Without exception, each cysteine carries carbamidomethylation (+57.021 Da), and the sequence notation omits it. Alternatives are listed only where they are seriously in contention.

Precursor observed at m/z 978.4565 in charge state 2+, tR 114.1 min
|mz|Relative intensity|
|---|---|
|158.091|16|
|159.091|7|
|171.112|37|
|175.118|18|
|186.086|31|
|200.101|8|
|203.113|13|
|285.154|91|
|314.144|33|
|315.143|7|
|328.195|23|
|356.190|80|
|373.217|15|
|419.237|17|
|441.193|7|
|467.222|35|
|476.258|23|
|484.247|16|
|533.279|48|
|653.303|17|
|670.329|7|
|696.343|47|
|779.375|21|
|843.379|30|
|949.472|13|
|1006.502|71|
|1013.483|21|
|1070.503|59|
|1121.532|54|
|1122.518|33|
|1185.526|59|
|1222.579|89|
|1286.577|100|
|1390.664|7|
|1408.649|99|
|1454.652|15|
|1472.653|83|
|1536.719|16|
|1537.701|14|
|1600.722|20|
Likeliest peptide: GLNAQWTDGGLM(+15.99)YGGPFR (very strong, 99%)
PTMs: oxidation on M12; Chemical formula: C87H126N24O26S; Calculated mass: 1954.8996 Da; Error: -0.6 ppm; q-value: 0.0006; Observed mass: 1954.898 Da
What each peak is:
175.118	y1 +R
419.237	y3 +PF
476.258	y4 +G
533.279	y5 +G
696.343	y6 +Y
843.379	y7 +M(+15.99)
1013.483	y9 +GL
1070.503	y10 +G
1185.526	y11 +D
1286.577	y12 +T
1472.653	y13 +W
1600.722	y14 +Q
171.112	b2 +GL
285.154	b3 +N
356.190	b4 +A
484.247	b5 +Q
670.329	b6 +W
158.091	y1-NH3
779.375	y7-CH4SO
1006.502	y10-CH4SO
1121.532	y11-CH4SO
1222.579	y12-CH4SO
1408.649	y13-CH4SO
1454.652	y13-H2O
1536.719	y14-CH4SO
467.222	b5-NH3
653.303	b6-NH3
328.195	a4
186.086	internal-NA
200.101	internal-AQ
314.144	internal-NAQ
315.143	internal-QW
159.091	immonium W

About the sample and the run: Peptides were produced with trypsin as the protease. Spectra were acquired on Q Exactive.